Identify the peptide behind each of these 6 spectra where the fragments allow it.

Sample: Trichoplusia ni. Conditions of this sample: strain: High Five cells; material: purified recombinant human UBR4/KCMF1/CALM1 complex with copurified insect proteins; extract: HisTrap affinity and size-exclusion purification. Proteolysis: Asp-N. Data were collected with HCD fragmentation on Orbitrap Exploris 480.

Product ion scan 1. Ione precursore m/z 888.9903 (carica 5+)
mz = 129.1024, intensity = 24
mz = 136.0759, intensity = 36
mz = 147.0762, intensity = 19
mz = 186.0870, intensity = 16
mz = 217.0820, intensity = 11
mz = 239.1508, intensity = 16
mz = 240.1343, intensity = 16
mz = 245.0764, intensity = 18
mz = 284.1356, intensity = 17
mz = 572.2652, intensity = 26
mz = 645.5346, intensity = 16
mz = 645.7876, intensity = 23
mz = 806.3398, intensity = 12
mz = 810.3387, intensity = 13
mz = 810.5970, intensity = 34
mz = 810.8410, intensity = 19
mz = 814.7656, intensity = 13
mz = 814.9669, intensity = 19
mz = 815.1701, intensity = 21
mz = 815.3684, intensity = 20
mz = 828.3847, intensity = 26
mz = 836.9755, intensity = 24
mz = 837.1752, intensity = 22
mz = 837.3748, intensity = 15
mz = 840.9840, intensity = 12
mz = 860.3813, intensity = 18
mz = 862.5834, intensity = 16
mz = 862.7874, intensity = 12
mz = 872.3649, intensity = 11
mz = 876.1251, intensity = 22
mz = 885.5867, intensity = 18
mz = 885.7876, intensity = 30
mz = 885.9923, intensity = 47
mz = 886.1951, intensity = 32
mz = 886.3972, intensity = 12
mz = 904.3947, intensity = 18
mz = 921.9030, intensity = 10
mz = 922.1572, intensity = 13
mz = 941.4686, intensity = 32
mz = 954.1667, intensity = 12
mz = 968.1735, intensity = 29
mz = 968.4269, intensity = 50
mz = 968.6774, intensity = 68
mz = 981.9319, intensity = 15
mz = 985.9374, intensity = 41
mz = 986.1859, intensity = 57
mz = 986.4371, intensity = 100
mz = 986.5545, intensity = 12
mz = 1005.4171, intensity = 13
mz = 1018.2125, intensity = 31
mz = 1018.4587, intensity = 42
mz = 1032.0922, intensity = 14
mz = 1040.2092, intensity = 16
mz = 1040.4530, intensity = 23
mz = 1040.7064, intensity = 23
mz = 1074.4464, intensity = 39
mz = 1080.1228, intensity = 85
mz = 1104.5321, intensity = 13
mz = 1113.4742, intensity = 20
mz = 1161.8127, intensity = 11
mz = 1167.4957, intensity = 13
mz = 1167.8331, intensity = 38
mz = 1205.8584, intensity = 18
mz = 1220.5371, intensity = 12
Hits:
1. DEQKAGGAALYVPEC(cam)TGDGRYARAQC(cam)YRSTGYC(cam)WC(cam)VHQ [60%]
Observed mass: 4439.915 Da
Annotated peaks:
mz = 129.1024, intensity = 24, id = unassigned
mz = 136.0759, intensity = 36, id = immonium Y
mz = 147.0762, intensity = 19, id = y1
mz = 186.0870, intensity = 16, id = int(AGG)
mz = 217.0820, intensity = 11, id = a2
mz = 239.1508, intensity = 16, id = unassigned
mz = 240.1343, intensity = 16, id = unassigned
mz = 245.0764, intensity = 18, id = b2
mz = 284.1356, intensity = 17, id = y2
mz = 572.2652, intensity = 26, id = b5
mz = 645.5346, intensity = 16, id = unassigned
mz = 645.7876, intensity = 23, id = unassigned
mz = 806.3398, intensity = 12, id = unassigned
mz = 810.3387, intensity = 13, id = unassigned
mz = 810.5970, intensity = 34, id = unassigned
mz = 810.8410, intensity = 19, id = unassigned
mz = 814.7656, intensity = 13, id = unassigned
mz = 814.9669, intensity = 19, id = unassigned
mz = 815.1701, intensity = 21, id = unassigned
mz = 815.3684, intensity = 20, id = unassigned
mz = 828.3847, intensity = 26, id = b9
mz = 836.9755, intensity = 24, id = unassigned
mz = 837.1752, intensity = 22, id = unassigned
mz = 837.3748, intensity = 15, id = b16-NH3(2+)
mz = 840.9840, intensity = 12, id = unassigned
mz = 860.3813, intensity = 18, id = y20(3+)
mz = 862.5834, intensity = 16, id = unassigned
mz = 862.7874, intensity = 12, id = unassigned
mz = 872.3649, intensity = 11, id = unassigned
mz = 876.1251, intensity = 22, id = unassigned
mz = 885.5867, intensity = 18, id = precursor-NH3(5+)
mz = 885.7876, intensity = 30, id = precursor-NH3(5+) M+1
mz = 885.9923, intensity = 47, id = precursor-NH3(5+) M+2
mz = 886.1951, intensity = 32, id = precursor-NH3(5+) M+3
mz = 886.3972, intensity = 12, id = unassigned
mz = 904.3947, intensity = 18, id = unassigned
mz = 921.9030, intensity = 10, id = unassigned
mz = 922.1572, intensity = 13, id = unassigned
mz = 941.4686, intensity = 32, id = b10
mz = 954.1667, intensity = 12, id = unassigned
mz = 968.1735, intensity = 29, id = unassigned
mz = 968.4269, intensity = 50, id = unassigned
mz = 968.6774, intensity = 68, id = unassigned
mz = 981.9319, intensity = 15, id = unassigned
mz = 985.9374, intensity = 41, id = unassigned
mz = 986.1859, intensity = 57, id = unassigned
mz = 986.4371, intensity = 100, id = unassigned
mz = 986.5545, intensity = 12, id = unassigned
mz = 1005.4171, intensity = 13, id = unassigned
mz = 1018.2125, intensity = 31, id = unassigned
mz = 1018.4587, intensity = 42, id = unassigned
mz = 1032.0922, intensity = 14, id = unassigned
mz = 1040.2092, intensity = 16, id = unassigned
mz = 1040.4530, intensity = 23, id = unassigned
mz = 1040.7064, intensity = 23, id = unassigned
mz = 1074.4464, intensity = 39, id = unassigned
mz = 1080.1228, intensity = 85, id = y26(3+)
mz = 1104.5321, intensity = 13, id = b11
mz = 1113.4742, intensity = 20, id = unassigned
mz = 1161.8127, intensity = 11, id = unassigned
mz = 1167.4957, intensity = 13, id = y28(3+)
mz = 1167.8331, intensity = 38, id = y28(3+) M+1
mz = 1205.8584, intensity = 18, id = unassigned
mz = 1220.5371, intensity = 12, id = unassigned

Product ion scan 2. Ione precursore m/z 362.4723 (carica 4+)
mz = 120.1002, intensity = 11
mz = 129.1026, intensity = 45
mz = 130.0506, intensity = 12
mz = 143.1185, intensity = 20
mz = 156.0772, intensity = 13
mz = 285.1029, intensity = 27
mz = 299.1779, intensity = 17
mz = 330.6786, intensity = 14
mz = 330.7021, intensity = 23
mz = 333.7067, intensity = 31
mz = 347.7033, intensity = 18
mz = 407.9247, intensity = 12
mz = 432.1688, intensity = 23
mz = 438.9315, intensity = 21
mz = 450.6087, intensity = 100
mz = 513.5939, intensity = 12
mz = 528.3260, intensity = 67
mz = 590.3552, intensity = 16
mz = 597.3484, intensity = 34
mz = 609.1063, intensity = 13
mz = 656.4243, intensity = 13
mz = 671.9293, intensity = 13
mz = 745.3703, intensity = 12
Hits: unknown
Observed mass: 1445.860 Da

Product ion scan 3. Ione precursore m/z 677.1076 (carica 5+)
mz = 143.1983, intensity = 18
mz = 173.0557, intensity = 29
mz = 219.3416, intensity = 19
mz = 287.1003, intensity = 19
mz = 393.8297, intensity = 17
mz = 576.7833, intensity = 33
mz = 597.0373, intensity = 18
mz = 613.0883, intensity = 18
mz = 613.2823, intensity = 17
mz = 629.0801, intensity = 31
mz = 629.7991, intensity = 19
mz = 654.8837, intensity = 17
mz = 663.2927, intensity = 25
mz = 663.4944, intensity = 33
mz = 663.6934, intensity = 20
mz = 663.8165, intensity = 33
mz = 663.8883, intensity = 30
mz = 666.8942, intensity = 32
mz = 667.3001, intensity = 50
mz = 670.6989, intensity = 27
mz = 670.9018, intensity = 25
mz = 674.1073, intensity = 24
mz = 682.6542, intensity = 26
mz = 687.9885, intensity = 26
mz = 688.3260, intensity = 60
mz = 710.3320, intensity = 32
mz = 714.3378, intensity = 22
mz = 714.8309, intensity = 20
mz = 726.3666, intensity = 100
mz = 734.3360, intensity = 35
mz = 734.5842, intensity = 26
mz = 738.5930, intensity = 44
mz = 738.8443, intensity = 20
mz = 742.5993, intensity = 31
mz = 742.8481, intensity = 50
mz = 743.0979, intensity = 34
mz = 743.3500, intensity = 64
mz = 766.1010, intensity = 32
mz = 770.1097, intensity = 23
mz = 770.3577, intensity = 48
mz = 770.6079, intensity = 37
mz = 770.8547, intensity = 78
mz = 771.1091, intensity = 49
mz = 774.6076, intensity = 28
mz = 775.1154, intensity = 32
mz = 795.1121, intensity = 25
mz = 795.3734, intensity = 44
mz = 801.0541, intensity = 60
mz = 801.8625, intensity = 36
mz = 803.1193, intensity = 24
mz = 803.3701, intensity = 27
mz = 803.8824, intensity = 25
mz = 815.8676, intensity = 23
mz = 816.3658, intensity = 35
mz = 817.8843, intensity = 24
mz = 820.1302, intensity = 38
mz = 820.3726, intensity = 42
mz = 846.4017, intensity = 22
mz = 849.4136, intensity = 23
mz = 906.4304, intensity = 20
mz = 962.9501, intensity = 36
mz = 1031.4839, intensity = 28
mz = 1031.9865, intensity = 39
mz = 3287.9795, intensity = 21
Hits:
1. DGNQNSNHNPNKHNNNMGNKGPNNRRNSHT [60%]
Observed mass: 3380.502 Da
Annotated peaks:
mz = 143.1983, intensity = 18, id = unassigned
mz = 173.0557, intensity = 29, id = b2
mz = 219.3416, intensity = 19, id = unassigned
mz = 287.1003, intensity = 19, id = b3
mz = 393.8297, intensity = 17, id = unassigned
mz = 576.7833, intensity = 33, id = y10(2+)
mz = 597.0373, intensity = 18, id = unassigned
mz = 613.0883, intensity = 18, id = unassigned
mz = 613.2823, intensity = 17, id = unassigned
mz = 629.0801, intensity = 31, id = unassigned
mz = 629.7991, intensity = 19, id = unassigned
mz = 654.8837, intensity = 17, id = unassigned
mz = 663.2927, intensity = 25, id = unassigned
mz = 663.4944, intensity = 33, id = unassigned
mz = 663.6934, intensity = 20, id = unassigned
mz = 663.8165, intensity = 33, id = unassigned
mz = 663.8883, intensity = 30, id = unassigned
mz = 666.8942, intensity = 32, id = unassigned
mz = 667.3001, intensity = 50, id = unassigned
mz = 670.6989, intensity = 27, id = unassigned
mz = 670.9018, intensity = 25, id = unassigned
mz = 674.1073, intensity = 24, id = unassigned
mz = 682.6542, intensity = 26, id = unassigned
mz = 687.9885, intensity = 26, id = y18(3+)
mz = 688.3260, intensity = 60, id = y18(3+) M+1
mz = 710.3320, intensity = 32, id = unassigned
mz = 714.3378, intensity = 22, id = unassigned
mz = 714.8309, intensity = 20, id = unassigned
mz = 726.3666, intensity = 100, id = y13(2+)
mz = 734.3360, intensity = 35, id = unassigned
mz = 734.5842, intensity = 26, id = unassigned
mz = 738.5930, intensity = 44, id = unassigned
mz = 738.8443, intensity = 20, id = unassigned
mz = 742.5993, intensity = 31, id = unassigned
mz = 742.8481, intensity = 50, id = unassigned
mz = 743.0979, intensity = 34, id = unassigned
mz = 743.3500, intensity = 64, id = unassigned
mz = 766.1010, intensity = 32, id = unassigned
mz = 770.1097, intensity = 23, id = unassigned
mz = 770.3577, intensity = 48, id = unassigned
mz = 770.6079, intensity = 37, id = unassigned
mz = 770.8547, intensity = 78, id = unassigned
mz = 771.1091, intensity = 49, id = unassigned
mz = 774.6076, intensity = 28, id = unassigned
mz = 775.1154, intensity = 32, id = unassigned
mz = 795.1121, intensity = 25, id = unassigned
mz = 795.3734, intensity = 44, id = unassigned
mz = 801.0541, intensity = 60, id = y21(3+)
mz = 801.8625, intensity = 36, id = unassigned
mz = 803.1193, intensity = 24, id = unassigned
mz = 803.3701, intensity = 27, id = unassigned
mz = 803.8824, intensity = 25, id = unassigned
mz = 815.8676, intensity = 23, id = unassigned
mz = 816.3658, intensity = 35, id = unassigned
mz = 817.8843, intensity = 24, id = unassigned
mz = 820.1302, intensity = 38, id = unassigned
mz = 820.3726, intensity = 42, id = unassigned
mz = 846.4017, intensity = 22, id = unassigned
mz = 849.4136, intensity = 23, id = unassigned
mz = 906.4304, intensity = 20, id = unassigned
mz = 962.9501, intensity = 36, id = y17(2+)
mz = 1031.4839, intensity = 28, id = y18(2+)
mz = 1031.9865, intensity = 39, id = y18(2+) M+1
mz = 3287.9795, intensity = 21, id = unassigned

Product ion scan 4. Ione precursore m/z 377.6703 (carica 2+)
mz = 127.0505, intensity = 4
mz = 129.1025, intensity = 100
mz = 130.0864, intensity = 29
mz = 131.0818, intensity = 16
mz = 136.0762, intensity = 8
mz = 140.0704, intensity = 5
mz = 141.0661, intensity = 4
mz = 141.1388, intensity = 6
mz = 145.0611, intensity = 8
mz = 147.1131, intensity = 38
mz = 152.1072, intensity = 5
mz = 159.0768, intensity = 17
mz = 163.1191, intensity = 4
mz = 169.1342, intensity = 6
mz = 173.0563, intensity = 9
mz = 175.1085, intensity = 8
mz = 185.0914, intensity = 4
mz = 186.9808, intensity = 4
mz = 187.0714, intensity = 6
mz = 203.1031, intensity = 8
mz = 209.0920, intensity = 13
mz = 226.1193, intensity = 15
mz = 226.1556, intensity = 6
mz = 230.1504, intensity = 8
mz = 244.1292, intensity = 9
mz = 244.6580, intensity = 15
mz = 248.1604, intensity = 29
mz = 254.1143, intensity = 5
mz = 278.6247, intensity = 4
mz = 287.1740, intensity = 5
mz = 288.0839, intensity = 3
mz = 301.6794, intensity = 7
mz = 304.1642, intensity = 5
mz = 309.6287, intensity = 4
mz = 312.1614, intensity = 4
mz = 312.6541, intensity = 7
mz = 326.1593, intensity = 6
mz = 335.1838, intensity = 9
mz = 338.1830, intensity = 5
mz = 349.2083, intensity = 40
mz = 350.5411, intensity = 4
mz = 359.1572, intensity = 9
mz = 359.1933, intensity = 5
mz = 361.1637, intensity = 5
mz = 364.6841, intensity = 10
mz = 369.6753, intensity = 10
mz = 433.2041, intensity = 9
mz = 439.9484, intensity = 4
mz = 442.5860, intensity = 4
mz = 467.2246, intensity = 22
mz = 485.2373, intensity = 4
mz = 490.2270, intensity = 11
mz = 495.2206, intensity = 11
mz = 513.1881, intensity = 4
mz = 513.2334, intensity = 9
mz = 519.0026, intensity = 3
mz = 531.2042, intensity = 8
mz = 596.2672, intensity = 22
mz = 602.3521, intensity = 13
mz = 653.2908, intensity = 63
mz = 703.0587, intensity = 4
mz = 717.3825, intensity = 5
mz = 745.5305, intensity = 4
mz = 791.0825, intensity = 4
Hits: unidentified
Observed mass: 753.326 Da

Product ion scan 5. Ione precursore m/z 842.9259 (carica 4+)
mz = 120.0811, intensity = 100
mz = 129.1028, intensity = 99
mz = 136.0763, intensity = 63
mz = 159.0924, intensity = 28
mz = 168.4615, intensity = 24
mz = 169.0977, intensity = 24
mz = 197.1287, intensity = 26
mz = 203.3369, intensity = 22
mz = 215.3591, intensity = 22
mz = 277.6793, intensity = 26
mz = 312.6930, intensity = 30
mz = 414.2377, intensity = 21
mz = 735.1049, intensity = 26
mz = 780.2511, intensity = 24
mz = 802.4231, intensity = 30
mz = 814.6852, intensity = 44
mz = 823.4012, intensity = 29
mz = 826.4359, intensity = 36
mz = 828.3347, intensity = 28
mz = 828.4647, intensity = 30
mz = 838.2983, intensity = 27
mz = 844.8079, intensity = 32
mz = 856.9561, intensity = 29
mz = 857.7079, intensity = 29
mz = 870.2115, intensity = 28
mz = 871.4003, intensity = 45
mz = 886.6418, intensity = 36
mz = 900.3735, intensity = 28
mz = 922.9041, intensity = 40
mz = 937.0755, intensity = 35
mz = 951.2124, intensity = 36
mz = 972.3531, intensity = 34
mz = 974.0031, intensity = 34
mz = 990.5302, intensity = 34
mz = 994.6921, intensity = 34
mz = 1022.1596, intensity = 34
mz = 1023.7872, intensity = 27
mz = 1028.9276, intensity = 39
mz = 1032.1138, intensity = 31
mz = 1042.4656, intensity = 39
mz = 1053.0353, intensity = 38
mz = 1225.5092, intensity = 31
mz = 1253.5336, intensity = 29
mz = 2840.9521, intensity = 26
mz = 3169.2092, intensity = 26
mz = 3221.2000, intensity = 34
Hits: not identified
Observed mass: 3367.674 Da

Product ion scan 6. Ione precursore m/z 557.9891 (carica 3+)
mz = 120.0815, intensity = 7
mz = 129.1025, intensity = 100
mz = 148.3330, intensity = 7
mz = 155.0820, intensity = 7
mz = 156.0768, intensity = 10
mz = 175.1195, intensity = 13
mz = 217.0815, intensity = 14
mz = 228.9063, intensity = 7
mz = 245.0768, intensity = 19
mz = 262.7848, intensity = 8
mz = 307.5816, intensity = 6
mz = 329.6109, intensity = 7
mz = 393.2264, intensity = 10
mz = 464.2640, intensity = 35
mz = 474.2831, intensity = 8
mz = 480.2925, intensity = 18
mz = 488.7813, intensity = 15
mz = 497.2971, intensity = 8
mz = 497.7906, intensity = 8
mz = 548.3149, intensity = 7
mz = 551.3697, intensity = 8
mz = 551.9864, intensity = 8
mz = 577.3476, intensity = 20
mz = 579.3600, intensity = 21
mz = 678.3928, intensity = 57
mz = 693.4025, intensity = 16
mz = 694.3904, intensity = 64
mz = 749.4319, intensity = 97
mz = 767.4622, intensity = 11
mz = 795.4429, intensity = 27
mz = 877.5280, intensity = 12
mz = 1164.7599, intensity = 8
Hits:
1. TQFLPPNLLALFAAR [60%]
2. LVHRFGGRAVGSFLR [10%]
Different peptides fit this precursor.
Observed mass: 1670.945 Da
Annotated peaks (first sequence):
mz = 120.0815, intensity = 7, id = immonium F
mz = 129.1025, intensity = 100, id = unassigned
mz = 148.3330, intensity = 7, id = unassigned
mz = 155.0820, intensity = 7, id = unassigned
mz = 156.0768, intensity = 10, id = unassigned
mz = 175.1195, intensity = 13, id = y1
mz = 217.0815, intensity = 14, id = unassigned
mz = 228.9063, intensity = 7, id = unassigned
mz = 245.0768, intensity = 19, id = unassigned
mz = 262.7848, intensity = 8, id = unassigned
mz = 307.5816, intensity = 6, id = unassigned
mz = 329.6109, intensity = 7, id = unassigned
mz = 393.2264, intensity = 10, id = unassigned
mz = 464.2640, intensity = 35, id = y4
mz = 474.2831, intensity = 8, id = unassigned
mz = 480.2925, intensity = 18, id = unassigned
mz = 488.7813, intensity = 15, id = unassigned
mz = 497.2971, intensity = 8, id = unassigned
mz = 497.7906, intensity = 8, id = unassigned
mz = 548.3149, intensity = 7, id = unassigned
mz = 551.3697, intensity = 8, id = unassigned
mz = 551.9864, intensity = 8, id = precursor-H2O(3+)
mz = 577.3476, intensity = 20, id = y5
mz = 579.3600, intensity = 21, id = unassigned
mz = 678.3928, intensity = 57, id = unassigned
mz = 693.4025, intensity = 16, id = unassigned
mz = 694.3904, intensity = 64, id = unassigned
mz = 749.4319, intensity = 97, id = unassigned
mz = 767.4622, intensity = 11, id = unassigned
mz = 795.4429, intensity = 27, id = unassigned
mz = 877.5280, intensity = 12, id = unassigned
mz = 1164.7599, intensity = 8, id = unassigned